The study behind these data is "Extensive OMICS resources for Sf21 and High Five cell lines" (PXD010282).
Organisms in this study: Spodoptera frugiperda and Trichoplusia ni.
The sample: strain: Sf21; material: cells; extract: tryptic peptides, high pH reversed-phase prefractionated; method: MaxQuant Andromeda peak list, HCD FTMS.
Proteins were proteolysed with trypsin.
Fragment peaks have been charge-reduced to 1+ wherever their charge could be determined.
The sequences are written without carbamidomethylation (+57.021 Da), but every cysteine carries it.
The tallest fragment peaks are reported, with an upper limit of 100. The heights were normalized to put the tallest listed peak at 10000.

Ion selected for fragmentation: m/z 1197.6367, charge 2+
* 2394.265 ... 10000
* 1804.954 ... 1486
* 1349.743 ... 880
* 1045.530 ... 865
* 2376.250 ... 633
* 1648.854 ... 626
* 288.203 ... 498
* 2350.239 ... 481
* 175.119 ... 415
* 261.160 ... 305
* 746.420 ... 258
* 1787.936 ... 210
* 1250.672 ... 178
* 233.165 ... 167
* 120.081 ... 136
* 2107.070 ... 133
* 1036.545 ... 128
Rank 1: FLITDRPSDVTIQSYLQELR
Estimated probability: 90%
Modifications: none; Monoisotopic mass: 2393.2591 Da; Cleavages seen: 8 of 19; Neutral mass: 2393.259 Da; Order not shown by the fragments: F1-L2, I3-D5, P7-D9, T11-I12, Q13-E18
Ion assignments: F immonium (120.08) | y_1 (175.12) | a_2 (233.17) | b_2 (261.16) | y_2 (288.20) | b_6 (746.42) | y_8 (1036.55) | b_9 (1045.53) | y_10 (1250.67) | y_11 (1349.74) | y_14 (1648.85) | y_15-17 (1787.94) | y_15 (1804.95) | b_18 (2107.07) | p (2394.27)